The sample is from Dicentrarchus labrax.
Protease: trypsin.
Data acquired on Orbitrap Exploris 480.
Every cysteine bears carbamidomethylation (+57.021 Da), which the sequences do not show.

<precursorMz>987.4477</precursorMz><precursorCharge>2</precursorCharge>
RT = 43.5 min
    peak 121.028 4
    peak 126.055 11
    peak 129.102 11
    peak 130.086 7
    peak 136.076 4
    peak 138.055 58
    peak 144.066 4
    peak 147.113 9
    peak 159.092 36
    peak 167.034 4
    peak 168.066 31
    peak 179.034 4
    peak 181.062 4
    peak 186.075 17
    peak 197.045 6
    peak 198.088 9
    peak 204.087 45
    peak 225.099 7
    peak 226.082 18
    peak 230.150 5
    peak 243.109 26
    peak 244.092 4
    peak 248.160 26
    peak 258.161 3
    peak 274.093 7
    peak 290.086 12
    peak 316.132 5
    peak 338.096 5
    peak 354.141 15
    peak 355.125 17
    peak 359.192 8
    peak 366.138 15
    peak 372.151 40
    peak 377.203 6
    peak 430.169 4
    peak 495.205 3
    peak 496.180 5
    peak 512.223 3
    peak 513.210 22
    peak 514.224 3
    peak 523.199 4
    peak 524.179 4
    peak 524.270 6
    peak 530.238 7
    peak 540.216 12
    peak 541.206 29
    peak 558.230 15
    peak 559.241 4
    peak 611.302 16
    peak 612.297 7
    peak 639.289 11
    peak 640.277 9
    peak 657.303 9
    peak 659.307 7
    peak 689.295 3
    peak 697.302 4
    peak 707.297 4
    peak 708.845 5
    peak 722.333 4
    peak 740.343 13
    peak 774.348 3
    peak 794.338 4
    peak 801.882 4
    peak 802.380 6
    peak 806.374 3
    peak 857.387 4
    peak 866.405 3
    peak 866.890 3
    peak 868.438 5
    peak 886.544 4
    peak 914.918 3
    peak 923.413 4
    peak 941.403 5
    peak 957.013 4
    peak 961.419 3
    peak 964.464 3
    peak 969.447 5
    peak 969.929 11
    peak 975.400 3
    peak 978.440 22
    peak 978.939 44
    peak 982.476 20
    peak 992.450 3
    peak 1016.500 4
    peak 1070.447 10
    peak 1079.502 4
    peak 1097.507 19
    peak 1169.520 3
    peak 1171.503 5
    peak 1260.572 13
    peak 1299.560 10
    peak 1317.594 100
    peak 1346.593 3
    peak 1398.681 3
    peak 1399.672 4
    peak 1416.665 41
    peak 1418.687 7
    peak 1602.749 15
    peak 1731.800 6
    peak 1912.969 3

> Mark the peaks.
{"1317.594": "y11", "978.939": "p-17(2+)", "1416.665": "y12", "372.151": "b3", "159.092": "immonium W", "541.206": "b4-17", "243.109": "b2", "248.160": "y2", "978.440": "p-18(2+)", "982.476": "y8", "1097.507": "y9", "226.082": "b2-17", "355.125": "b3-17", "611.302": "y5", "354.141": "b3-18", "558.230": "b4", "1602.749": "y13", "740.343": "y6", "1260.572": "y10", "540.216": "b4-18", "639.289": "b5-18", "129.102": "y1-18", "1299.560": "y11-18", "147.113": "y1", "640.277": "b5-17", "657.303": "b5", "359.192": "y3-18", "530.238": "a4", "225.099": "b2-18", "659.307": "y11(2+)", "130.086": "y1-17", "1731.800": "y14", "802.380": "y13(2+)+i", "524.270": "y4", "377.203": "y3", "868.438": "y7", "230.150": "y2-18", "708.845": "y12(2+)", "1079.502": "y9-18", "857.387": "y14-18(2+)", "923.413": "y15(2+)", "801.882": "y13(2+)", "136.076": "immonium Y", "722.333": "y6-18", "244.092": "internal NE", "697.302": "b6-17", "430.169": "internal NEW", "964.464": "y8-18", "1398.681": "y12-18", "914.918": "y15-17(2+)", "866.405": "y14(2+)", "975.400": "b8-17"}

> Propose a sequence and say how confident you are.
QNEWVGYDNKESFETK (0.99)

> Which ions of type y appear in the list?
y1, y2, y3, y4, y5, y6, y7, y8, y9, y10, y11, y12, y13, y14 and y15.

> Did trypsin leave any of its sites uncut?
1; cleavage was missed after K10.